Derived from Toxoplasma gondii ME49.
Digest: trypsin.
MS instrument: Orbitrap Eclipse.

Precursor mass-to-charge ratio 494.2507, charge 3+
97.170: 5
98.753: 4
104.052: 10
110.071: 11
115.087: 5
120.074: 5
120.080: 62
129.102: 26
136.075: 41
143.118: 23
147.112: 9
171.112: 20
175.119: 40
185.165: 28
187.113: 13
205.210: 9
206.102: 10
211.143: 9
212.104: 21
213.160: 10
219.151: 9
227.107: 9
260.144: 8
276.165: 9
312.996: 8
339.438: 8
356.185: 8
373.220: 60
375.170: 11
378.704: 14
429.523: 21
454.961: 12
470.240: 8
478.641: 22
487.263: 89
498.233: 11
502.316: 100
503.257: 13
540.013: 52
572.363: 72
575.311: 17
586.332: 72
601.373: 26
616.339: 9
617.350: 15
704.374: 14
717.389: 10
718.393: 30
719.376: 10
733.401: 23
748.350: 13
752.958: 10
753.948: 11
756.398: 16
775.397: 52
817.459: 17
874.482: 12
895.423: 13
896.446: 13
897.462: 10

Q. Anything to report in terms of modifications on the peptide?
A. Modifications to report: none.

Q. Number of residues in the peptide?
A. 12 residues.

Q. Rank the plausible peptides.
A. MKNPNYFVNPTR (99%)

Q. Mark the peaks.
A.
104.052 → immonium M
120.080 → immonium F
136.075 → immonium Y
175.119 → y1
187.113 → y3++
260.144 → b2
276.165 → y2
373.220 → y3
375.170 → internal-PNY
470.240 → y4-NH3
487.263 → y4
586.332 → y5
733.401 → y6
748.350 → b6
895.423 → b7

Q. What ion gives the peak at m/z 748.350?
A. The annotation at m/z 748.350 is b6, which stands for the first 6 residues (MKNPNY), charge 1+.

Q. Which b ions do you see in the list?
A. b2, b6 and b7.